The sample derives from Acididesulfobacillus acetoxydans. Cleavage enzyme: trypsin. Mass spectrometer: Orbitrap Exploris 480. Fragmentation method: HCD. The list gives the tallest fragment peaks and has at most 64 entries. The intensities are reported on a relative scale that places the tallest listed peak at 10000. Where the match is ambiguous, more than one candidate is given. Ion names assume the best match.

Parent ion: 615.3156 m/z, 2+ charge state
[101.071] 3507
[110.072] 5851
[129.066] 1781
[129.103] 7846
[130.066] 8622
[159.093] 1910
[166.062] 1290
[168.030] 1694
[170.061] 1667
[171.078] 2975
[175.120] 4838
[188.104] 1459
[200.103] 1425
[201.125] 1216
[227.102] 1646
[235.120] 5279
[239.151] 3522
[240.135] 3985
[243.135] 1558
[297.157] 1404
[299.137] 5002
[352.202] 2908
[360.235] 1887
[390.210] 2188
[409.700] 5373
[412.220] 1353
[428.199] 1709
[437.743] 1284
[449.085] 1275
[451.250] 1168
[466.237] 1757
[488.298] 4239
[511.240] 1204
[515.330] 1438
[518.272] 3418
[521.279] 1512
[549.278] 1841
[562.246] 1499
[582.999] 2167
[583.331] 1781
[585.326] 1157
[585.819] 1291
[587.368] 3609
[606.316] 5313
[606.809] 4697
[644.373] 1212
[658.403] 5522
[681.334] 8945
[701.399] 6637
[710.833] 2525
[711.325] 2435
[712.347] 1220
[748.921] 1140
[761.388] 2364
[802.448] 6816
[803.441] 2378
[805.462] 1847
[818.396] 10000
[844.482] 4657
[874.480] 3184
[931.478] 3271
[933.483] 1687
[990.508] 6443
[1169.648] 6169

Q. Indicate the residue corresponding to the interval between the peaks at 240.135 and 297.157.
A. Subtraction gives 57.022, which matches the residue mass of glycine (G) (57.021).

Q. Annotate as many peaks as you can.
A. 175.120 = y1 +R, 515.330 = y4 +NLL, 644.373 = y5 +E, 701.399 = y6 +G, 802.448 = y7 +T, 933.483 = y8 +M, 990.508 = y9 +G, 240.135 = b2 +[Gln->pyro-Glu]-QK, 297.157 = b3 +G, 428.199 = b4 +M, 511.240 = b5-18, 606.316 = precursor-18(2+), 606.809 = precursor-17(2+), 101.071 = imm(Q)

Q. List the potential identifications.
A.
#1 [Gln->pyro-Glu]-QKGMTGENLLR: 90%

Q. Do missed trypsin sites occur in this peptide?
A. 1 in total, after K2.

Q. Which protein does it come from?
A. Small ribosomal subunit protein uS4 (rpsD, A0A8S0XVB0), residues 85 to 95.

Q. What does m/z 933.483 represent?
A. The peak at m/z 933.483 is y8: the last 8 residues (MTGENLLR), charge 1+.

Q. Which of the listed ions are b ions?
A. b2, b3 and b4.